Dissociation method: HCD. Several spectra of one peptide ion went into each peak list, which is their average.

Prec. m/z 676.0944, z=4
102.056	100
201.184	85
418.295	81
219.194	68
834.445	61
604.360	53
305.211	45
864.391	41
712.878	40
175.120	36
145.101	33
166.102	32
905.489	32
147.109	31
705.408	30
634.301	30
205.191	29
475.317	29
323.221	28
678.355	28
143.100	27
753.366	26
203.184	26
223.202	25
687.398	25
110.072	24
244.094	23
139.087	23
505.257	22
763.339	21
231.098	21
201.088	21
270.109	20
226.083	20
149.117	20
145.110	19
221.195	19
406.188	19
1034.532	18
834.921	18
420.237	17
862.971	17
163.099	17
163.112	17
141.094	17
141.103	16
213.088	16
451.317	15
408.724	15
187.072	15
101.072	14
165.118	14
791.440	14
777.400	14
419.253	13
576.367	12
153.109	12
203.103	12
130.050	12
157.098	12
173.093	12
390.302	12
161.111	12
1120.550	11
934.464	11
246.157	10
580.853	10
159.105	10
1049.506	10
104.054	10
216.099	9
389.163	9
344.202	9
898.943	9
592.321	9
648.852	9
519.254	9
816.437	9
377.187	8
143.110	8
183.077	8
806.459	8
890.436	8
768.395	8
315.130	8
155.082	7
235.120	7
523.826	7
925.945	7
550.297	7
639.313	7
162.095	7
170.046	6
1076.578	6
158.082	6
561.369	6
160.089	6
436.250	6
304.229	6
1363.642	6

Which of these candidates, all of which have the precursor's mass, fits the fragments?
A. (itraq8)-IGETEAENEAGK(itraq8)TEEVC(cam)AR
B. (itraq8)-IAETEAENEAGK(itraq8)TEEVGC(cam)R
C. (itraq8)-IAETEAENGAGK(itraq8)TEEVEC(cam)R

Result: A, (itraq8)-IGETEAENEAGK(itraq8)TEEVC(cam)AR. Matched b and y fragment ions: 20 for A, 2 for B and 2 for C.

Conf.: 99%
Assignments: 102.056 -> imm E, 175.120 -> y_1, 246.157 -> y_2, 305.211 -> cleaved tag, 315.130 -> internal AEN, 389.163 -> y_3-NH3, 390.302 -> a_1, 406.188 -> y_3, 418.295 -> b_1, 475.317 -> b_2, 505.257 -> y_4, 561.369 -> internal AGK(itraq8), 576.367 -> a_3, 604.360 -> b_3, 634.301 -> y_5, 648.852 -> y_8++, 687.398 -> b_4-H2O, 705.408 -> b_4, 712.878 -> y_10++, 763.339 -> y_6, 768.395 -> y_11-H2O++, 777.400 -> y_11++, 806.459 -> a_5, 816.437 -> b_5-H2O, 834.445 -> b_5, 864.391 -> y_7, 890.436 -> y_13-NH3++, 898.943 -> y_13++, 905.489 -> b_6, 925.945 -> y_14-NH3++, 934.464 -> y_14++, 1034.532 -> b_7, 1049.506 -> y_16++